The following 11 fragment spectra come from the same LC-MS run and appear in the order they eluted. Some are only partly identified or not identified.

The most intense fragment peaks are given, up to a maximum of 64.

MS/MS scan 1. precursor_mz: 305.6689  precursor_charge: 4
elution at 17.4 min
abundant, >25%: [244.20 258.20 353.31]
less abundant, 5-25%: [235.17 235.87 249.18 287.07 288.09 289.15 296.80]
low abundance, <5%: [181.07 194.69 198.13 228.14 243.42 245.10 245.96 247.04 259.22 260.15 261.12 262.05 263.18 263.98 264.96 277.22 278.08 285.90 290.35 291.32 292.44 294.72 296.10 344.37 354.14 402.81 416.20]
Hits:
* GKETVSDKIDK (confidence 80%)
Ion assignments: 244.20 [y2-H2O], 249.18 [b5-H2O²⁺], 258.20 [b5²⁺], 262.05 [y2], 353.31 [y6²⁺], 402.81 [y7²⁺]

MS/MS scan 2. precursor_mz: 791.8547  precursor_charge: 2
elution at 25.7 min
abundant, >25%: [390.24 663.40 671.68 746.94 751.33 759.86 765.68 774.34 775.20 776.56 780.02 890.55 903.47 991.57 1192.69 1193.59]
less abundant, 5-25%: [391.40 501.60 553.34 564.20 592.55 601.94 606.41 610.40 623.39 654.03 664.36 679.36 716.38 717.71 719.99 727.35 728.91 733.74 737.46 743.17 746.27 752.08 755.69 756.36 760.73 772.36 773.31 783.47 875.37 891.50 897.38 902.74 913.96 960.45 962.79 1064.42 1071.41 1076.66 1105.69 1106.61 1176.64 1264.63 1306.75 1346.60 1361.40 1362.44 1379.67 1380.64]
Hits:
* M[Oxidation]ENSNTNLGSESVGK (confidence 99%)
Ion assignments: 390.24 [y4], 391.40 [y4+i], 553.34 [y11²⁺], 564.20 [a5], 606.41 [y6], 654.03 [y13²⁺], 663.40 [y7], 664.36 [y7+i], 776.56 [y8], 890.55 [y9], 903.47 [b8-NH3], 960.45 [b9-NH3], 991.57 [y10], 1064.42 [b10], 1105.69 [y11], 1192.69 [y12], 1306.75 [y13], 1379.67 [b13]

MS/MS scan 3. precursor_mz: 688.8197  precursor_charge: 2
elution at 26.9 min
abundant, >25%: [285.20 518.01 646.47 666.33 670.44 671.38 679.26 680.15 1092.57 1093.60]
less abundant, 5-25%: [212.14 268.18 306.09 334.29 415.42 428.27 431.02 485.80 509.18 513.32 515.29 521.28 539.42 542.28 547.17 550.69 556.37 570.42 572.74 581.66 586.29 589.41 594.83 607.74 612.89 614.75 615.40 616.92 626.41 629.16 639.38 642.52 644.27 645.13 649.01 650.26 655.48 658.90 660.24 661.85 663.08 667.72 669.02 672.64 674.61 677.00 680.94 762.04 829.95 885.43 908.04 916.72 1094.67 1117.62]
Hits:
* FHPITSSDESEK (confidence 90%)
Ion assignments: 285.20 [b2], 589.41 [y5-H2O], 615.40 [y11²⁺], 655.48 [a6], 680.15 [precursor-H2O²⁺], 885.43 [b8], 1092.57 [y10], 1093.60 [y10+i]

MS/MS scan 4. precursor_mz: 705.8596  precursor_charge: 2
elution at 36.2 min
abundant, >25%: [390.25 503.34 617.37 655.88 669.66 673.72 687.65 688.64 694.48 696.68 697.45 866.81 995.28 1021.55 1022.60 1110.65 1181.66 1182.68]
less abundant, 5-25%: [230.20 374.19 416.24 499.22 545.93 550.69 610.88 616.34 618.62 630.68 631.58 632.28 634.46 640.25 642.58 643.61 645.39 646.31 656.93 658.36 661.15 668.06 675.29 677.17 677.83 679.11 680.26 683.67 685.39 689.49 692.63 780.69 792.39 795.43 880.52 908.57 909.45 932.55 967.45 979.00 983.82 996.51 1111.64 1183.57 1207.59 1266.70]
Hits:
* TKADESYLIGEGK (confidence 99%)
Ion assignments: 230.20 [b2], 390.25 [y4], 416.24 [b4], 503.34 [y5], 616.34 [y6], 632.28 [b6], 696.68 [precursor-H2O²⁺], 795.43 [b7], 880.52 [a8], 908.57 [b8], 1021.55 [b9], 1022.60 [b9+i], 1110.65 [y10], 1111.64 [y10+i], 1181.66 [y11], 1182.68 [y11+i], 1207.59 [b11]

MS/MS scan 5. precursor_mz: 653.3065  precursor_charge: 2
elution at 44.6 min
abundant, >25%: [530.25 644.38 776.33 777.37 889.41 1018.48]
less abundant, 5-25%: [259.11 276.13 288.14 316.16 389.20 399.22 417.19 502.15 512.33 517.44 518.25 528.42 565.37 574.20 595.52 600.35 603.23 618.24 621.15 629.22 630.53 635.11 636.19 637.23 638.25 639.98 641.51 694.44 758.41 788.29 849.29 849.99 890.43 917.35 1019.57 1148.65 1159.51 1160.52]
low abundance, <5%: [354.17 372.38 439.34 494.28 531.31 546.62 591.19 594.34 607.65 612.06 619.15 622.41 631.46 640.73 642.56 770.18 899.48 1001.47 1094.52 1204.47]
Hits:
* TGEEIEEEIEK (confidence 99%)
Ion assignments: 259.11 [y2-NH3], 276.13 [y2], 288.14 [b3], 399.22 [b4-H2O], 417.19 [b4], 512.33 [b5-H2O], 518.25 [y4], 530.25 [b5], 531.31 [b5+i], 565.37 [y9-H2O²⁺], 629.22 [y5-H2O], 644.38 [precursor-H2O²⁺], 758.41 [y6-H2O], 776.33 [y6], 777.37 [y6+i], 788.29 [b7], 889.41 [y7], 890.43 [y7+i], 917.35 [b8], 1001.47 [y8-NH3], 1018.48 [y8], 1019.57 [y8+i], 1159.51 [b10], 1160.52 [b10+i], 1204.47 [y10]

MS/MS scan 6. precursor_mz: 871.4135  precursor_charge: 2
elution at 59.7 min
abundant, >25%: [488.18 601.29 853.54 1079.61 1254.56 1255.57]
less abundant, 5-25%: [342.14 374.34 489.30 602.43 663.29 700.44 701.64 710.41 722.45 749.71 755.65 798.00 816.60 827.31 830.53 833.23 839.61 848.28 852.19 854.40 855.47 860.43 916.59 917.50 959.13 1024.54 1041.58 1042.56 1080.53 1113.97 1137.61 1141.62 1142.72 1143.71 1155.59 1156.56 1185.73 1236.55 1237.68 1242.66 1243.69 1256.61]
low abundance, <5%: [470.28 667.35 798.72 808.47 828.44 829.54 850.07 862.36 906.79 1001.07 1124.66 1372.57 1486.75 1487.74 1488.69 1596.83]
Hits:
* VGVDEYYSEVLPEDK (confidence 99%)
Ion assignments: 374.34 [y3-NH3], 470.28 [y4-H2O], 488.18 [y4], 489.30 [y4+i], 601.29 [y5], 602.43 [y5+i], 663.29 [b6], 700.44 [y6], 808.47 [b7-H2O], 829.54 [y7], 916.59 [y8], 917.50 [y8+i], 1024.54 [b9-H2O], 1042.56 [b9], 1079.61 [y9], 1080.53 [y9+i], 1141.62 [b10], 1142.72 [b10+i], 1236.55 [b11-H2O], 1237.68 [b11-H2O+i], 1242.66 [y10], 1243.69 [y10+i], 1254.56 [b11], 1255.57 [b11+i], 1486.75 [y12], 1487.74 [y12+i]

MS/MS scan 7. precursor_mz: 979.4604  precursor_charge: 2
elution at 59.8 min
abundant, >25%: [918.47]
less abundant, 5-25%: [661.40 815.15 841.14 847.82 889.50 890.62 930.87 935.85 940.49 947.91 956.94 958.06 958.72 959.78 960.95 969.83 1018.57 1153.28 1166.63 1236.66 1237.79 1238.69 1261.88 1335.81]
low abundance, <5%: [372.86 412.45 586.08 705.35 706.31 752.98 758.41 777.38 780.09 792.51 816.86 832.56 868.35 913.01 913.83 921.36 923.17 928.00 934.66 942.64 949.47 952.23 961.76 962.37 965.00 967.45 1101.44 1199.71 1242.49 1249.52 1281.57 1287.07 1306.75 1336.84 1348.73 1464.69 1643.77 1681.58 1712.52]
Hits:
* NYSEEVAFEIDQETKR (confidence 90%)
Ion assignments: 661.40 [y5], 705.35 [b6-NH3], 758.41 [y6-H2O], 841.14 [y14²⁺], 889.50 [y7], 890.62 [y7+i], 940.49 [b8], 1018.57 [y8], 1236.66 [y10], 1335.81 [y11], 1336.84 [y11+i], 1464.69 [y12]

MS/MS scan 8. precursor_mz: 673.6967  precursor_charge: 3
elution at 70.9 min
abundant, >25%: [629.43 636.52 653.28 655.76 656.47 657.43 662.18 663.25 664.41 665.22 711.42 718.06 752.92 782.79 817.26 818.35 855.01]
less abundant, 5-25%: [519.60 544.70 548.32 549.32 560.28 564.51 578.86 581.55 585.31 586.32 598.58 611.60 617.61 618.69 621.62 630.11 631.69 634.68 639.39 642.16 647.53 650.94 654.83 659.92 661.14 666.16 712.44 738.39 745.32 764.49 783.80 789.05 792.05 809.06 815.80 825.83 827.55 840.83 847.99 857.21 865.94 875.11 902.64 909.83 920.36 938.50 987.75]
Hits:
* GTLIAEPTGLGANIYASVSGK (confidence 90%)
Ion assignments: 548.32 [y6], 585.31 [b6], 598.58 [b13²⁺], 654.83 [b14²⁺], 664.41 [b7-H2O], 711.42 [y7], 712.44 [y7+i], 718.06 [y15²⁺], 782.79 [y16²⁺], 818.35 [y17²⁺], 938.50 [y9]

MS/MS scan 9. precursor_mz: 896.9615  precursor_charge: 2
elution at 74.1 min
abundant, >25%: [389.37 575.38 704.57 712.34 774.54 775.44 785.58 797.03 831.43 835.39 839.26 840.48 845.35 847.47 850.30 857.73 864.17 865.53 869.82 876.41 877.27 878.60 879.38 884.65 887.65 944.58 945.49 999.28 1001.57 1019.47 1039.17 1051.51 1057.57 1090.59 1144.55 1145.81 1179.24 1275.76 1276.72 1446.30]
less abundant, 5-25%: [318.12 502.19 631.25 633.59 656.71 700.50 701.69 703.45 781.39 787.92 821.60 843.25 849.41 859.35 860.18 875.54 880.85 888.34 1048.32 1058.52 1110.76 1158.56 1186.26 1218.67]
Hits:
* SIM[Oxidation]GIMSLGLAQGEELK (confidence 75%)
* SIMGIM[Oxidation]SLGLAQGEELK (confidence 25%)
Ion assignments (best match): 389.37 [y3], 575.38 [y5], 631.25 [b6-H2O], 703.45 [y6], 774.54 [y7], 775.44 [y7+i], 797.03 [y15²⁺], 849.41 [b8], 887.65 [y8], 944.58 [y9], 1001.57 [b10-H2O], 1019.47 [b10], 1057.57 [y10], 1058.52 [y10+i], 1090.59 [b11], 1144.55 [y11], 1218.67 [b12], 1275.76 [y12], 1276.72 [y12+i]

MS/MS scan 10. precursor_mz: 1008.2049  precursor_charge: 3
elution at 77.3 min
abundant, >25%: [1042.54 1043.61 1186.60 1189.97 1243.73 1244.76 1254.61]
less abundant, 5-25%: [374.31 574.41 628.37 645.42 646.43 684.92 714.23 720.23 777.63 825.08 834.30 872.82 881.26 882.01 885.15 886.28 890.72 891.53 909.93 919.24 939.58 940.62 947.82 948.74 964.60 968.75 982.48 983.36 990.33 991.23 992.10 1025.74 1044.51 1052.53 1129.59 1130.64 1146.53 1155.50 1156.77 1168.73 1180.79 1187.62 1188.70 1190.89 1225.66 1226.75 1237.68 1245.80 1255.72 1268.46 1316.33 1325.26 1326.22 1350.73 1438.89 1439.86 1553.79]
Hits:
* LNELDEGDGVLVLADLLGGSPSNVASLNLK (confidence 90%)
Ion assignments: 374.31 [y3], 574.41 [y5], 628.37 [y6-NH3], 645.42 [y6], 714.23 [b6], 777.63 [b15²⁺], 825.08 [b16-H2O²⁺], 834.30 [b16²⁺], 885.15 [y18²⁺], 890.72 [b17²⁺], 909.93 [b18-H2O²⁺], 919.24 [b18²⁺], 947.82 [b19²⁺], 991.23 [y20²⁺ or b20²⁺], 1042.54 [y10], 1043.61 [y10+i], 1129.59 [y11], 1130.64 [y11+i], 1155.50 [b11], 1168.73 [y12-H2O], 1180.79 [b24-H2O²⁺], 1186.60 [y12], 1187.62 [y12+i], 1189.97 [b24²⁺], 1237.68 [b12-NH3], 1243.73 [y13], 1244.76 [y13+i], 1254.61 [b12], 1255.72 [b12+i], 1316.33 [b27-H2O²⁺], 1350.73 [b13-NH3], 1438.89 [b29²⁺], 1553.79 [b15]

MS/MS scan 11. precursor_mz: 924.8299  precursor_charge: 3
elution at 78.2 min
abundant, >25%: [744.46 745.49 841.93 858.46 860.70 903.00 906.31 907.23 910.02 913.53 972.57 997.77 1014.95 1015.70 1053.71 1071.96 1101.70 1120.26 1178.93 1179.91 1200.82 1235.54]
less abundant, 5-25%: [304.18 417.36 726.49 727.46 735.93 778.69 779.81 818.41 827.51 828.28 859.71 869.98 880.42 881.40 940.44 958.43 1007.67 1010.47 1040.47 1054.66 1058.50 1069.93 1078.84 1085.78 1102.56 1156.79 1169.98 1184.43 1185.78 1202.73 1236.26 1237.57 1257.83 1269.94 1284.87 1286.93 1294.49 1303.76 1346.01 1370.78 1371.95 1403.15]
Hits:
* VSLDSELPVIFGIVTTENIEQAIER (confidence 99%)
Ion assignments: 304.18 [y2], 417.36 [y3], 726.49 [b7-H2O or b14-H2O²⁺], 744.46 [b7], 745.49 [y6], 827.51 [b16-H2O²⁺], 858.46 [y7], 860.70 [y15²⁺], 972.57 [y8], 1014.95 [b19²⁺ or y18²⁺], 1053.71 [b10], 1054.66 [b10+i], 1071.96 [y19²⁺], 1101.70 [y9], 1102.56 [y9+i], 1178.93 [b22²⁺], 1200.82 [b11], 1202.73 [y10], 1235.54 [b23²⁺], 1237.57 [y22²⁺], 1257.83 [b12], 1303.76 [y11], 1370.78 [b13], 1371.95 [b13+i]

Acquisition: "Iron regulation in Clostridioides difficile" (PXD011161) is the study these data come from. The specimen is from Clostridioides difficile 050-P50-2011. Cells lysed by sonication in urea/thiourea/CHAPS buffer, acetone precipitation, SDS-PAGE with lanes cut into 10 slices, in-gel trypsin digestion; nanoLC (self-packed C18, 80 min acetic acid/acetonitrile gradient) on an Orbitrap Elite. The digest was prepared with trypsin. Instrument: LTQ Orbitrap Elite (fragmentation by CID). MS2 resolution: low (0.5 m/z tolerance).